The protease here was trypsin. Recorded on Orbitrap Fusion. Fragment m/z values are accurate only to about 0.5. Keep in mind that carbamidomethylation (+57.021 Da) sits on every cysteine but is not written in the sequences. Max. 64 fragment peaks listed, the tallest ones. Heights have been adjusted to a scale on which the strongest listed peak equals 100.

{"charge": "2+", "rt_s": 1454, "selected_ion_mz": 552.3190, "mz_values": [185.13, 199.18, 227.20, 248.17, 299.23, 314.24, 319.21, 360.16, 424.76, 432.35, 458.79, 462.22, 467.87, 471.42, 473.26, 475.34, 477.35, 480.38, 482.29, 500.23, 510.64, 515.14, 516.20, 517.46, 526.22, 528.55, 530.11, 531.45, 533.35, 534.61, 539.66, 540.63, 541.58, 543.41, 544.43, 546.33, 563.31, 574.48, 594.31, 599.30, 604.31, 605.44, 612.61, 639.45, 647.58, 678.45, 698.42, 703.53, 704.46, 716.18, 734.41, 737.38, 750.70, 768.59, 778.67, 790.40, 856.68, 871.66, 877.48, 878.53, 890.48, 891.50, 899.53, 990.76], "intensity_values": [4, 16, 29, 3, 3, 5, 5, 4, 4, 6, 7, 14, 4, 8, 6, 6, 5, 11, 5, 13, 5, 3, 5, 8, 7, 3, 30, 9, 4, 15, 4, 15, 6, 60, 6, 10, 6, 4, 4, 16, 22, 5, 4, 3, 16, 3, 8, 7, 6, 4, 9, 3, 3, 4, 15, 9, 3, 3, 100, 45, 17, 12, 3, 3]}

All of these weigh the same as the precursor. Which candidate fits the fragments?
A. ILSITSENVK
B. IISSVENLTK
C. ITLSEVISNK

(B)

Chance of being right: 0.99
Ion assignments:
199.18  a2
227.20  b2
248.17  y2
314.24  b3
475.34  y4
482.29  b5-18
500.23  b5
543.41  precursor-18^2
604.31  y5
605.44  y5 13C
790.40  y7
877.48  y8
878.53  y8 13C